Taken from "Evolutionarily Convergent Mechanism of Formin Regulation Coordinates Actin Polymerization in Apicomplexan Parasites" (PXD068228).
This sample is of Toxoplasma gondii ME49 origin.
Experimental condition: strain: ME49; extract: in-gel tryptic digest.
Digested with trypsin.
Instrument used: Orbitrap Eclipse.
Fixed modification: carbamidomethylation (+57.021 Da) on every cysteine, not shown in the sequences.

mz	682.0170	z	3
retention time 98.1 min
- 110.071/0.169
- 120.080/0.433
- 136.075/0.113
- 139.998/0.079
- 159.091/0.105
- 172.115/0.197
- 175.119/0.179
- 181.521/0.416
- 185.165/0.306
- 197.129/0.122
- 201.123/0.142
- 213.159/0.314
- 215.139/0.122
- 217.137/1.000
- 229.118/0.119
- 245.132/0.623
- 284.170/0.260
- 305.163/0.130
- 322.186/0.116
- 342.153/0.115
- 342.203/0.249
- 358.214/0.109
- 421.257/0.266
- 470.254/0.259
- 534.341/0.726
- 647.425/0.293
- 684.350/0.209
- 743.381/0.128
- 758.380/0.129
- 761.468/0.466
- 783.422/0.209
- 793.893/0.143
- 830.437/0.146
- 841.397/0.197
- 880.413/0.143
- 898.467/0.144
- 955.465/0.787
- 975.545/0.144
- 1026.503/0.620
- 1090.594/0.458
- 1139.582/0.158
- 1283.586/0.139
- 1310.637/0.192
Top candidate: MLLTAGFGNLAGDVDVWHK (99%)
Elemental formula: C93H142N24O26S
Monoisotopic mass: 2043.0248 Da
Error: +2.1 ppm
Bonds covered: 10 of 18
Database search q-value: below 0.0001
Protein: Eukaryotic translation initiation factor 2A (TGME49_258740, A0A125YPB8)
Organism: Toxoplasma gondii
Observed mass: 2043.029 Da
Ions assigned:
mz,ion
217.137,a2
955.465,y8
245.132,b2
1026.503,y9
120.080,imm. F
284.170,y2
470.254,y3
684.350,y5
783.422,y6
1310.637,y12
110.071,imm. H
1139.582,y10
215.139,LT internal
197.129,LT-H2O internal
358.214,b3
159.091,imm. W